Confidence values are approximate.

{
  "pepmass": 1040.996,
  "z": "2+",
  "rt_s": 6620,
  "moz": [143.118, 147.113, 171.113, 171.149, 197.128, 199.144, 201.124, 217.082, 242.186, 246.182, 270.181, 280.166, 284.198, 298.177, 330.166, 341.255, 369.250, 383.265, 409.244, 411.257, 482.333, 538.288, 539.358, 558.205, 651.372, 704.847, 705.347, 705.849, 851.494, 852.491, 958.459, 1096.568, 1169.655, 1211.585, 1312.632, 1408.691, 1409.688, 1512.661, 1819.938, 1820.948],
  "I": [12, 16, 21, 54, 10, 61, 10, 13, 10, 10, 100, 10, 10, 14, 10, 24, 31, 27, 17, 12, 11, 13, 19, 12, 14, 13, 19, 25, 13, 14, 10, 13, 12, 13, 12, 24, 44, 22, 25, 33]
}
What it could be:
1. LIQDVYEDFGLSDYTFR	possible, 60%
Matched peaks: y8 at 958.459, y12 at 1512.661

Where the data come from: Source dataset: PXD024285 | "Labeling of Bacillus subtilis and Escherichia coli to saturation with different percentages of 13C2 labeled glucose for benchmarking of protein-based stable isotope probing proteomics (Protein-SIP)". The study's record names Escherichia coli and Bacillus subtilis subsp. subtilis 6051-HGW. Experimental condition: strain: ATCC 6051; material: cells; medium: Bacillus minimal medium with glucose; treatment: glucose-2-13C labeling; dose: 0% 13C2 glucose (natural abundance). Cleavage enzyme: trypsin. Fragment spectra were generated by HCD and measured on Q Exactive Plus.